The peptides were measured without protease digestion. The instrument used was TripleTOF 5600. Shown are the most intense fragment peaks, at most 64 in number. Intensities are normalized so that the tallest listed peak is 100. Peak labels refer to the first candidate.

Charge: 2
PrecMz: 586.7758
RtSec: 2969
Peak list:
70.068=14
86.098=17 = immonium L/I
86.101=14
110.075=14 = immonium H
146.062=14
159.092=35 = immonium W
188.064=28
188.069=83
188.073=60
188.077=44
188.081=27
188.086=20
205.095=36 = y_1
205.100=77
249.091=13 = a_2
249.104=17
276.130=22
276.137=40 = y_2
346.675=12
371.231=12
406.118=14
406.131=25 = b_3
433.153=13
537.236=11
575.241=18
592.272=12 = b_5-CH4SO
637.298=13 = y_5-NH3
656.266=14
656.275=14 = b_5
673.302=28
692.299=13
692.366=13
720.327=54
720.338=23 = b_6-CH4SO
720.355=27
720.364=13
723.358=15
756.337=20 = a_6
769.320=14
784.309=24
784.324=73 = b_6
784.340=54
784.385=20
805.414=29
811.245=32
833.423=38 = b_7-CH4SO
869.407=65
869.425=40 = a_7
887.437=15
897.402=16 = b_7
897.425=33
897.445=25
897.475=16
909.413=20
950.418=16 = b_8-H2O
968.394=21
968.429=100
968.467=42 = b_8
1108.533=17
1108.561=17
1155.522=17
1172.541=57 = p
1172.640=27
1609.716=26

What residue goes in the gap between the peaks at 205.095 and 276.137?
A gap of 71.042 fits alanine (A), residue mass 71.037.

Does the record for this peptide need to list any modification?
Yes (oxidation on M1).

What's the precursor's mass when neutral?
M = (m/z − 1.00728) × 2 = 1171.537 Da.

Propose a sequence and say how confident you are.
M(+15.99)EELHQLAW, 99%

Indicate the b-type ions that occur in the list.
b3, b5, b6, b7 and b8.

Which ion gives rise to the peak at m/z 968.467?
m/z 968.467 represents b_8, namely the first 8 residues (MEELHQLA), charge 1+.

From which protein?
Nuclear receptor ROR-beta (RORB, Q92753), residues 242 to 250.